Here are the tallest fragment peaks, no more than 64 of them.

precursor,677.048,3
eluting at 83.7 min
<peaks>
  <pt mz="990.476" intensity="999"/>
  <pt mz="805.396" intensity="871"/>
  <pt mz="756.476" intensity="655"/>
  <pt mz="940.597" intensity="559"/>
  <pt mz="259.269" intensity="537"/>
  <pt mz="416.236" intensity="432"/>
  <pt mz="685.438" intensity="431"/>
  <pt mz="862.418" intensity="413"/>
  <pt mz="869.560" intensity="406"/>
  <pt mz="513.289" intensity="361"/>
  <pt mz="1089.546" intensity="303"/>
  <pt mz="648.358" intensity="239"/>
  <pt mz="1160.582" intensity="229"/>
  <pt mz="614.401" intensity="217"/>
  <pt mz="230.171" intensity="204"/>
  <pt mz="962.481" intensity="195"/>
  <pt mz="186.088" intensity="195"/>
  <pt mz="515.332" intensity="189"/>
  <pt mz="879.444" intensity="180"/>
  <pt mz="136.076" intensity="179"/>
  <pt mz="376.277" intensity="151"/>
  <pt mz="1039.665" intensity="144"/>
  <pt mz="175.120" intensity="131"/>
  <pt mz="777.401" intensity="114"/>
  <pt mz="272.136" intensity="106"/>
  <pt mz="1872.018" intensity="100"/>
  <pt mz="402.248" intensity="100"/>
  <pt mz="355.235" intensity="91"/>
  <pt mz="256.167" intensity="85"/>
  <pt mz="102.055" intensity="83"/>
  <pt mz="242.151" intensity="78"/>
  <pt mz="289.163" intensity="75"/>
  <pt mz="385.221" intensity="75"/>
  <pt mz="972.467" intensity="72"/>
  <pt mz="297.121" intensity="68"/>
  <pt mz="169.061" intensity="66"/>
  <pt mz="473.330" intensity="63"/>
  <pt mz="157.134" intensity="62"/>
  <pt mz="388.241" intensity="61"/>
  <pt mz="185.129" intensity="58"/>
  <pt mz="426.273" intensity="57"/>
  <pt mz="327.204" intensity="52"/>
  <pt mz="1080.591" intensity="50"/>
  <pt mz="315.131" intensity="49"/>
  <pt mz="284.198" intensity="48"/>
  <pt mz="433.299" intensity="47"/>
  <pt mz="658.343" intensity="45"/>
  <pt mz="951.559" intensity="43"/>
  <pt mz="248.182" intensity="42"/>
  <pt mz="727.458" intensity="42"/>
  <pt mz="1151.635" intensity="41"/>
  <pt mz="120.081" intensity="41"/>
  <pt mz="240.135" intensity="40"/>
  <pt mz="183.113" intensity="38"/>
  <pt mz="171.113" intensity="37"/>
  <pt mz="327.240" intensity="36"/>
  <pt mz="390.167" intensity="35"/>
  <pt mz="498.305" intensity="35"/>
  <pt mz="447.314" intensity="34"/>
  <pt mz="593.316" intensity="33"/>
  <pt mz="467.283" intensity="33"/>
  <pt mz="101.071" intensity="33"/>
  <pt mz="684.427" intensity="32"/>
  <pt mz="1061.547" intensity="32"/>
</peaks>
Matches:
#1 [TMT6plex]-GEPYEGQVAIAAVILNR | 0.99
Modified residues: a TMT 6/10/11-plex tag on the N-terminus | Molecular formula: C88[13C]4H150N23[15N]O27 | Monoisotopic mass: 2028.1207 Da | Explained intensity: 82% | From protein: Spore cortex-lytic enzyme (sleB, P50739) | Protein positions: 206-222 | Organism: Bacillus subtilis | Residues the ladder does not order: G1-E2, Y4-E5
Peak assignments: {"101.071": "imm. Q", "102.055": "imm. E", "136.076": "imm. Y", "157.134": "internal AI-CO", "171.113": "internal VA", "175.120": "y1", "185.129": "internal AI", "186.088": "internal GQ", "230.171": "tag ion", "242.151": "internal AAV", "256.167": "internal AIA", "272.136": "y2-NH3", "284.198": "internal VAI", "289.163": "y2", "297.121": "internal EGQ-H2O", "315.131": "internal EGQ", "327.204": "internal AIAA", "355.235": "internal VAIA", "385.221": "y3-NH3", "388.241": "a2", "390.167": "internal EPY", "402.248": "y3", "416.236": "b2", "498.305": "y4-NH3", "513.289": "b3", "515.332": "y4", "614.401": "y5", "658.343": "b4-H2O", "685.438": "y6", "756.476": "y7", "777.401": "a5", "805.396": "b5", "862.418": "b6", "869.560": "y8", "940.597": "y9", "962.481": "a7", "972.467": "b7-H2O", "990.476": "b7", "1039.665": "y10", "1061.547": "a8", "1089.546": "b8", "1160.582": "b9"}

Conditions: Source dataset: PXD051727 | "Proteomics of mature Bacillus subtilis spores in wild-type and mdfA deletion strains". Species sampled: Bacillus subtilis PY79. Conditions of this sample: strain: PY79; material: mature spores; extract: high pH reversed-phase peptide fraction; fraction: 4. Peptides were generated by digestion with trypsin. MS instrument: Orbitrap Fusion.